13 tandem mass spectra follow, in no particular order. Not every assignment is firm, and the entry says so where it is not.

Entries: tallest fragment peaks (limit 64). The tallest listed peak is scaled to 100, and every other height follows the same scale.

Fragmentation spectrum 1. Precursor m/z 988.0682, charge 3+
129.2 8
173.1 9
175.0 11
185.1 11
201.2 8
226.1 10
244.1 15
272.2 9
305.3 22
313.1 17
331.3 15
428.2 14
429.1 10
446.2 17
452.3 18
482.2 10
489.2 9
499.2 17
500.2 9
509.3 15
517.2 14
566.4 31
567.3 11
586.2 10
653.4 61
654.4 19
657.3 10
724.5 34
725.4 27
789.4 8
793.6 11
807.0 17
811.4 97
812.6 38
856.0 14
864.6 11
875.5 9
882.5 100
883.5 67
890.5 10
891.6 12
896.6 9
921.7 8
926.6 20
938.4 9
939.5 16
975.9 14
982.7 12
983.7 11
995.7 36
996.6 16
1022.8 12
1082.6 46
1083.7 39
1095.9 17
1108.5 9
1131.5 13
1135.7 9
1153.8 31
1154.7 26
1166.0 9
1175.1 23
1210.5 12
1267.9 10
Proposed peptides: no peptide assigned

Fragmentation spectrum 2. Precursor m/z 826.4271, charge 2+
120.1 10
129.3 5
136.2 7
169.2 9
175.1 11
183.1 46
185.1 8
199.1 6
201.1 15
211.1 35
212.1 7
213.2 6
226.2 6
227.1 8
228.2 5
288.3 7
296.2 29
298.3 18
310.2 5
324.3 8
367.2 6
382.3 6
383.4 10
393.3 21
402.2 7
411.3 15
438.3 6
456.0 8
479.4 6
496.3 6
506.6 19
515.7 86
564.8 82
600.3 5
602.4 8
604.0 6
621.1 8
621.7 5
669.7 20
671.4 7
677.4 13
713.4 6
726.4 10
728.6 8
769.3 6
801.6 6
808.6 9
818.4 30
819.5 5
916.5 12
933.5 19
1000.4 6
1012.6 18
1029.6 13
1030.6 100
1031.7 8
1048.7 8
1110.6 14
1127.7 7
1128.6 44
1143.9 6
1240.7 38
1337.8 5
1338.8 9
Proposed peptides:
- LSPLISETEAS(ph)LRR (toss-up)
- LSPLISET(ph)EASLRR (long shot)
- LSPLIS(ph)ETEASLRR (long shot)
Fragment ions under the best match:
175.1,y1
183.1,b2-H2O
201.1,b2
298.3,b3
383.4,a4
393.3,b4-H2O
411.3,b4
496.3,a5
506.6,b5-H2O
515.7,y9-H3PO4++
564.8,y9++
713.4,y6-H3PO4
726.4,y12++
1030.6,y9-H3PO4
1031.7,y9-H3PO4 13C
1110.6,b11-H3PO4 or y9-H2O
1128.6,y9
1337.8,y11-NH3

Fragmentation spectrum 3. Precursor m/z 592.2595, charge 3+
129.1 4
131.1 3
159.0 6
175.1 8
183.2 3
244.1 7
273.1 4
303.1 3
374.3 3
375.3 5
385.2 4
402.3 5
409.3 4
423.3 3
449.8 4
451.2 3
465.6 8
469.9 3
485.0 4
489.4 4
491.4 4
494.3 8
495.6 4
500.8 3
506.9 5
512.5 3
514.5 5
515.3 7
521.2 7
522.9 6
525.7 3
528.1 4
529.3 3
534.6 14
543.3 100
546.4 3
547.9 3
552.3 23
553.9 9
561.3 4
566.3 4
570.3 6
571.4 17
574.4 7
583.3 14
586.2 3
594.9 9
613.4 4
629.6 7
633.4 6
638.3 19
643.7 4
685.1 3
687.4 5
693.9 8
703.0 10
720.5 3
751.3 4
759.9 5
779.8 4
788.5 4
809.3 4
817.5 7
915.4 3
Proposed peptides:
- TGNESGSNLS(ph)DSGSVKR (very likely)
Precursor error: +2.0 ppm
Species: Homo sapiens
Fragment ions:
131.1,a2
159.0,b2
175.1,y1
273.1,b3
303.1,y2
571.4,b11++ or y10++
594.9,b13-H3PO4++ or y12-H3PO4++
638.3,b14-H3PO4++ or y13-H3PO4++
703.0,y14-H3PO4++
817.5,y8-H3PO4
915.4,y8

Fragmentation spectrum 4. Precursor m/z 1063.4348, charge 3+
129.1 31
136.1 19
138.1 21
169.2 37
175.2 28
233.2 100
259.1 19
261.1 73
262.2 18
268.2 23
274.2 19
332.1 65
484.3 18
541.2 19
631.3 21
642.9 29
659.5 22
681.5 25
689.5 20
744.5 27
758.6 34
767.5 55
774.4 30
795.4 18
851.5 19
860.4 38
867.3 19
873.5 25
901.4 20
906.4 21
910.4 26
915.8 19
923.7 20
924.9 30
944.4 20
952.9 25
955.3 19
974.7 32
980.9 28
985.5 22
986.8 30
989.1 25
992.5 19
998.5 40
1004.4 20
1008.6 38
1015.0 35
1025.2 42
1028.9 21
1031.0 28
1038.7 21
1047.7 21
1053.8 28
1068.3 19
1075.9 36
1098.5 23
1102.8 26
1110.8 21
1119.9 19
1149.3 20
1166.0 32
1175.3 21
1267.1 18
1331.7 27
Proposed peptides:
- M(ox)LAES(ph)DES(ph)GDEESVSQTDKTELQNTLR (likely)
- M(ox)LAES(ph)DESGDEES(ph)VSQTDKTELQNTLR (long shot)
Species: Homo sapiens
Fragment ions under the best match:
175.2,y1
233.2,a2
261.1,b2
332.1,b3
631.3,y5
744.5,y6
767.5,y13++
774.4,b7-H3PO4
851.5,y15-H2O++
860.4,y15++
873.5,y7
910.4,y23+++
924.9,y16++
974.7,y8
986.8,b17++
998.5,b9-H3PO4
1031.0,precursor-H3PO4+++
1075.9,y19++
1102.8,y9

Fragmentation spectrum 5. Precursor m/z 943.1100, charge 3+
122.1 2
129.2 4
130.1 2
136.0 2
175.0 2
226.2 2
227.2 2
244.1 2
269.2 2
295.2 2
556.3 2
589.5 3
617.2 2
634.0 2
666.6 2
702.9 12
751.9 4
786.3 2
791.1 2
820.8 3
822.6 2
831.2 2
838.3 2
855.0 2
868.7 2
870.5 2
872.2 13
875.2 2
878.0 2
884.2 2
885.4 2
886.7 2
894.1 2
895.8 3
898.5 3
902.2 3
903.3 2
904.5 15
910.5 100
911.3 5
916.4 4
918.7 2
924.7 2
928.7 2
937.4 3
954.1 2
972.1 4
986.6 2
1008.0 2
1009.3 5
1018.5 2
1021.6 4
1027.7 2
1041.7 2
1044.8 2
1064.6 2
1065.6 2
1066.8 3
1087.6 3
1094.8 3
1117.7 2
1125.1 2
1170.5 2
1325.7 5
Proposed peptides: no peptide assigned

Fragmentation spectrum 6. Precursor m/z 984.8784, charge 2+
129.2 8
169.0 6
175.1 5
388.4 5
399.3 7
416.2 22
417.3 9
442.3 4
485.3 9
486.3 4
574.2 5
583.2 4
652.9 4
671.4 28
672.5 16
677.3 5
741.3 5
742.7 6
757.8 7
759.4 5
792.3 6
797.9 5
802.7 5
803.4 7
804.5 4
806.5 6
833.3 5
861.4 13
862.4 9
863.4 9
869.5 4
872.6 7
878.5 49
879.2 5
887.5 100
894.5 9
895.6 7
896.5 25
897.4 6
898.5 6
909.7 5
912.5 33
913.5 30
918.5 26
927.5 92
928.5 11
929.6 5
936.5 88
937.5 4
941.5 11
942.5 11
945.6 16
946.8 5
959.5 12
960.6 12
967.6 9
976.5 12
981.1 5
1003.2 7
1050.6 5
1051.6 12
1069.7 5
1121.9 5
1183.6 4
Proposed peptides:
- SGDRS(ph)GYSS(ph)PGSPGTPGSR (toss-up)
- S(ph)GDRSGYSS(ph)PGSPGTPGSR (long shot)
- SGDRSGYS(ph)S(ph)PGSPGTPGSR (long shot)
Species: Homo sapiens
Fragment ions under the best match:
175.1,y1
388.4,a4
416.2,y4 or b4
485.3,b5-H3PO4
574.2,y6
583.2,b5
671.4,y7
672.5,y7 13C
741.3,y8-NH3
792.3,b8-H3PO4
803.4,b7
804.5,b7 13C
806.5,y16-H3PO4++
894.5,y10-H2O
912.5,y10
941.5,y18++
959.5,b9-H3PO4

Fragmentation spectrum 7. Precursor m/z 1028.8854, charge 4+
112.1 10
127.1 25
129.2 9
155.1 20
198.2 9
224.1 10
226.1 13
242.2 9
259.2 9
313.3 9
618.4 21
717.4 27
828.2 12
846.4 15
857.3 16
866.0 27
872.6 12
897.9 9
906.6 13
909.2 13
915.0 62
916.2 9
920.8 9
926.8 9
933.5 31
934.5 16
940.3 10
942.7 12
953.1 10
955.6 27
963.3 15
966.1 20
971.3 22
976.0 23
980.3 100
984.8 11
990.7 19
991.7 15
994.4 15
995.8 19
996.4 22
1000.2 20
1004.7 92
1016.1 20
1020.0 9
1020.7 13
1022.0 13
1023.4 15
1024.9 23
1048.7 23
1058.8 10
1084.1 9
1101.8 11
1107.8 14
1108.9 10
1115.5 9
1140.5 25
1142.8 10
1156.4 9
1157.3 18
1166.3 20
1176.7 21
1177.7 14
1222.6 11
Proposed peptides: unassigned

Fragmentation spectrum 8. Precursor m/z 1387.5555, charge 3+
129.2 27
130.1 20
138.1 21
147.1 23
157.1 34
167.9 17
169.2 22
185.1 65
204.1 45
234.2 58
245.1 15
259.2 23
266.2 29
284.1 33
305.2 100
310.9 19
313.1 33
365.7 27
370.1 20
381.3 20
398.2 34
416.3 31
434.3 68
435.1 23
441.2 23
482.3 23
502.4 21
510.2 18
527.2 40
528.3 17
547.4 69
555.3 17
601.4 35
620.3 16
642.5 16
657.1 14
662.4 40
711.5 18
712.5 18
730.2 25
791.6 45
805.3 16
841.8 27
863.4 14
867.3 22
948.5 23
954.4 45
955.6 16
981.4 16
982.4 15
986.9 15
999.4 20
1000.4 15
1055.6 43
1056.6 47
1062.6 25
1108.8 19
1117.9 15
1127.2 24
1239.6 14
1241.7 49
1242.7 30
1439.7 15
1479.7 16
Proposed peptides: unknown

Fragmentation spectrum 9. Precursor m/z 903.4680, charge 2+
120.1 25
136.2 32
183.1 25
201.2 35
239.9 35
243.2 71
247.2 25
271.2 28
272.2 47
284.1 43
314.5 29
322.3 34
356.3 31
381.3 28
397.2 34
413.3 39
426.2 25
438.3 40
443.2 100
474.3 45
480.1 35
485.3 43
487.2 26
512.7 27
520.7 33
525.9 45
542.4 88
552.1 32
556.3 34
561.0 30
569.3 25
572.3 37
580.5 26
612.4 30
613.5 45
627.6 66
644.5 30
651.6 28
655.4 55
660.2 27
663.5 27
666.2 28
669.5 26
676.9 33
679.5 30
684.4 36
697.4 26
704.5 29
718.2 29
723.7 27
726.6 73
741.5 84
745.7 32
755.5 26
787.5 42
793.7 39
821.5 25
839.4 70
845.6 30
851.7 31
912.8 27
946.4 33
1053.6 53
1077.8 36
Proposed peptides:
- IEIEAVAIQGPLTTAS(ph)L (toss-up)
- IEIEAVAIQGPLT(ph)TASL (long shot)
- IEIEAVAIQGPLTT(ph)ASL (long shot)
Species: Homo sapiens
Fragment ions under the best match:
201.2,y2-H3PO4
243.2,b2
272.2,y3-H3PO4
356.3,b3
474.3,y5-H3PO4
485.3,b4
556.3,b5
572.3,y5
655.4,b6
684.4,y7-H3PO4
726.6,b7
741.5,y8-H3PO4
821.5,b8-H2O or y8-H2O
839.4,y8
1053.6,y11-H3PO4

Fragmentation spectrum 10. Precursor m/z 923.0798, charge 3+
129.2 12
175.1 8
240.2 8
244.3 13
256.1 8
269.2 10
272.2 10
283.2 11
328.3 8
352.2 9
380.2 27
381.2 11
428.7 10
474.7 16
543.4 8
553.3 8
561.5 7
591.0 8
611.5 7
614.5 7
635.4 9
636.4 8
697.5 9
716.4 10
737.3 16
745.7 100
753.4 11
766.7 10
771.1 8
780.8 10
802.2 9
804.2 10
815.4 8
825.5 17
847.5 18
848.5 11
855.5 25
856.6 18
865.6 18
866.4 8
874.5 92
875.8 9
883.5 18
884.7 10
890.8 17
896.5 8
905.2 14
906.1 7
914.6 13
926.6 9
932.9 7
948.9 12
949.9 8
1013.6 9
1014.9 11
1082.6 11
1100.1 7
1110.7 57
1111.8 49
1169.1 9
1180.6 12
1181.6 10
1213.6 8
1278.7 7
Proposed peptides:
- S(ph)PS(ph)PPTQHTGQPPGQPSAPSQLSAPR (long shot)
- S(ph)PSPPTQHT(ph)GQPPGQPSAPSQLSAPR (long shot)
- S(ph)PSPPT(ph)QHTGQPPGQPSAPSQLSAPR (long shot)
- SPS(ph)PPTQHT(ph)GQPPGQPSAPSQLSAPR (long shot)
Fragment ions under the best match:
175.1,y1
272.2,y2
543.4,y5
591.0,b11-H3PO4++
716.4,b14-H3PO4++
745.7,y15++
780.8,b15-H3PO4++
855.5,y8 or b7
890.8,precursor-H3PO4+++
926.6,y9
1013.6,y10
1110.7,y11
1111.8,y11 13C
1169.1,y23++
1180.6,b11-H3PO4
1181.6,b11-H3PO4 13C
1278.7,b11

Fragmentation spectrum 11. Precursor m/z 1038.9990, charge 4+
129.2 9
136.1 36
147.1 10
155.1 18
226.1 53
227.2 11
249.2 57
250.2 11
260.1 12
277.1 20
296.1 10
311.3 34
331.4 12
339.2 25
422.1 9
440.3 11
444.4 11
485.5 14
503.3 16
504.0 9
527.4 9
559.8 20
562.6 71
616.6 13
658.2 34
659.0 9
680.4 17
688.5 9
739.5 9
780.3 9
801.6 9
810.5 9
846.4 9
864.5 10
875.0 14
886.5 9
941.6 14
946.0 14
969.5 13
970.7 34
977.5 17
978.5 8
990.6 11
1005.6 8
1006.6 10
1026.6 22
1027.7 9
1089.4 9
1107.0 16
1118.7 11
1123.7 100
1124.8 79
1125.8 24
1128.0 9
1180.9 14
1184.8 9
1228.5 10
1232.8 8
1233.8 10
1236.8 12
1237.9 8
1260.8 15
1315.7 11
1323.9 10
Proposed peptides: no peptide assigned

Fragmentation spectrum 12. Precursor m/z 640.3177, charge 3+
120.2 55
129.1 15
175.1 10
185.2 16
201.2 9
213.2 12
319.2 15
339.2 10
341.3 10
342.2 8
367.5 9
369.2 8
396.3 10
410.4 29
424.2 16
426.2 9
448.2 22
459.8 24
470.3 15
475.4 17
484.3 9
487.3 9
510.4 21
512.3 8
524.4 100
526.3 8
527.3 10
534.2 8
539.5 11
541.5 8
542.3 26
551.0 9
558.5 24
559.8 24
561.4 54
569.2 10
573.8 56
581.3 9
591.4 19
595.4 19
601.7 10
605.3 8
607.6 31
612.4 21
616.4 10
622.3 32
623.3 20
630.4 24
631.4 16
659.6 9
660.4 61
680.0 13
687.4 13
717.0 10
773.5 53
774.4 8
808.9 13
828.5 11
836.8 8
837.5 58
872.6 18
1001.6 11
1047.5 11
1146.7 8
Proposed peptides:
- S(ph)RTHDGLAEVLVLESGR (likely)
- SRT(ph)HDGLAEVLVLESGR (long shot)
Species: Homo sapiens
Fragment ions under the best match:
175.1,y1
213.2,b3++
319.2,y3
339.2,b5++
424.2,b7++
448.2,y4
459.8,b8++
475.4,b9-H3PO4++
524.4,b9++
561.4,y5
573.8,b10++
581.3,b11-H3PO4++
607.6,precursor-H3PO4+++
622.3,y12++
630.4,b11++
660.4,y6
687.4,b13-H3PO4++
773.5,y7
774.4,y7 13C
872.6,y8
1001.6,y9
1047.5,b9
1146.7,b10

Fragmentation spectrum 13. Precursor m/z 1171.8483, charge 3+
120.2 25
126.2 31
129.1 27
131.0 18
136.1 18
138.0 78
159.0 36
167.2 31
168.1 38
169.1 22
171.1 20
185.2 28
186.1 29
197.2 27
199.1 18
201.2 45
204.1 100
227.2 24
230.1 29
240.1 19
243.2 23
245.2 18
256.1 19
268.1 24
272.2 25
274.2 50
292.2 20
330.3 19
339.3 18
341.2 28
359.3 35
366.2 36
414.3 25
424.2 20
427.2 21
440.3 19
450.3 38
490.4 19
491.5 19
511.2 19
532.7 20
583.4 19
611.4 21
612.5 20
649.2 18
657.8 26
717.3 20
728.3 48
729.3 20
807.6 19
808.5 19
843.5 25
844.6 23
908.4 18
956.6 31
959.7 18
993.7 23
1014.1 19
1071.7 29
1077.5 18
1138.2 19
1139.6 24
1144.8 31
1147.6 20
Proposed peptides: unidentified

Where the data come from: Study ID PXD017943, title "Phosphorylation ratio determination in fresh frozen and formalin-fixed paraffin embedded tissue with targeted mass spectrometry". In terms of species, the sample is from Homo sapiens. The study tests whether targeted parallel reaction monitoring (PRM) can determine phosphorylation ratios of selected phosphosites (AHNAK, CAMK2D, EIF4B, EGFR) in formalin-fixed paraffin-embedded (FFPE) tissue as well as in fresh frozen (FF) tissue. Normal brain and glioblastoma tissues were processed in parallel as FF and FFPE, with stable isotope labelled peptide spikes and repeated processing and injections to assess reproducibility. Instrument of acquisition: Orbitrap Fusion Lumos. Low-resolution MS/MS; allow 0.5 m/z on fragment masses.